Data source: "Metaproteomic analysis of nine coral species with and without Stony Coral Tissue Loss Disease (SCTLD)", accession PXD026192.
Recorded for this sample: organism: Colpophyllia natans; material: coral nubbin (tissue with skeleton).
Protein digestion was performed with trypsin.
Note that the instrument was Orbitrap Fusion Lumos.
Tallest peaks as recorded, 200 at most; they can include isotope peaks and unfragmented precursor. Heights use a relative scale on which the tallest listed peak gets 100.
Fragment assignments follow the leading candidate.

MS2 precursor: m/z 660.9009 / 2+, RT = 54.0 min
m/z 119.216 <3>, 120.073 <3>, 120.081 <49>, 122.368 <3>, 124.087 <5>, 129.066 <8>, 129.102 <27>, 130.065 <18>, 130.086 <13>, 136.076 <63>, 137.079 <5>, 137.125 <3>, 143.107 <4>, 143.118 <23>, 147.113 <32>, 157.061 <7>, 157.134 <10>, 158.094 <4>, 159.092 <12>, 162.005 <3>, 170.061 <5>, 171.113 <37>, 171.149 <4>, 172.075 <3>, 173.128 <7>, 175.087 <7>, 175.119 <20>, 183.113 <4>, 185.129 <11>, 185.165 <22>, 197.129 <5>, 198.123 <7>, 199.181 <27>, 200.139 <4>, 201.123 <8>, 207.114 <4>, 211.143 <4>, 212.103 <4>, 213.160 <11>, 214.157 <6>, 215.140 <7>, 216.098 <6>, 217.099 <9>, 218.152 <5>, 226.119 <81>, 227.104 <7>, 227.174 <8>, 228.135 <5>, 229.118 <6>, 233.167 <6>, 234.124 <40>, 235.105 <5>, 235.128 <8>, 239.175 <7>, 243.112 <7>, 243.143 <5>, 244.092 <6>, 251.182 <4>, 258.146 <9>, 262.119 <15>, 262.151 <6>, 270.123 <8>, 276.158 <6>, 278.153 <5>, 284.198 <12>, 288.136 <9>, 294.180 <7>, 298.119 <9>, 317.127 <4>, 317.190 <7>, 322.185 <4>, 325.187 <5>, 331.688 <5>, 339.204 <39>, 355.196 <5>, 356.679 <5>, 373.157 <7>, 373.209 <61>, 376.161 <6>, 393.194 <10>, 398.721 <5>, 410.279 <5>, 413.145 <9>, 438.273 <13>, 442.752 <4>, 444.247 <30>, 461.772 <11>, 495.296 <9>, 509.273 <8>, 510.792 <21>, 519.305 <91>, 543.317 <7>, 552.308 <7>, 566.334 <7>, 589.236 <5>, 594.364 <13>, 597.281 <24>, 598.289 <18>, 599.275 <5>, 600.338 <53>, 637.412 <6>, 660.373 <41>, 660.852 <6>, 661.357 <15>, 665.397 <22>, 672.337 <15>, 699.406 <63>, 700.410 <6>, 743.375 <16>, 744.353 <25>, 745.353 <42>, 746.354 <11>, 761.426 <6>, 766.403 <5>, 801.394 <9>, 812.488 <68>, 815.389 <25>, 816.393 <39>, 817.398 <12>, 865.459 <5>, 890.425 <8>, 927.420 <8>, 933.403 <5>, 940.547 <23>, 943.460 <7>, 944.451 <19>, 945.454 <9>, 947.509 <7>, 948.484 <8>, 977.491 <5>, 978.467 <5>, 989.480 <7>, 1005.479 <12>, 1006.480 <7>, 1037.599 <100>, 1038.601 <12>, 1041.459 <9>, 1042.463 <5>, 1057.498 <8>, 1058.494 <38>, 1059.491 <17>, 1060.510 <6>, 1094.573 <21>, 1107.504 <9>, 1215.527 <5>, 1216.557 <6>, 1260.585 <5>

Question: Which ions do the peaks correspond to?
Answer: 129.102 [y_1-H2O] | 130.086 [y_1-NH3] | 143.118 [a_2] | 147.113 [y_1] | 171.113 [b_2] | 228.135 [internal GVA] | 258.146 [y_2-H2O] | 276.158 [y_2] | 284.198 [b_3] | 325.187 [internal GVAP] | 339.204 [internal LPQ] | 355.196 [y_3-H2O] | 373.209 [y_3] | 438.273 [internal PQIV] | 444.247 [y_4] | 461.772 [y_9-H2O++] | 495.296 [internal PQIVG] | 510.792 [y_10-NH3++] | 519.305 [y_10++] | 543.317 [y_5] | 594.364 [internal PQIVGV] | 600.338 [y_6] | 699.406 [y_7] | 700.410 [y_7 M+1] | 812.488 [y_8] | 940.547 [y_9] | 1037.599 [y_10] | 1038.601 [y_10 M+1]

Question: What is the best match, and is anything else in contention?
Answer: GLLPQIVGVAPEK, 99%

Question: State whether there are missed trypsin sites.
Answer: No.

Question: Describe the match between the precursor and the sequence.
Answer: The error is +4.5 ppm relative to the theoretical m/z of 660.8979.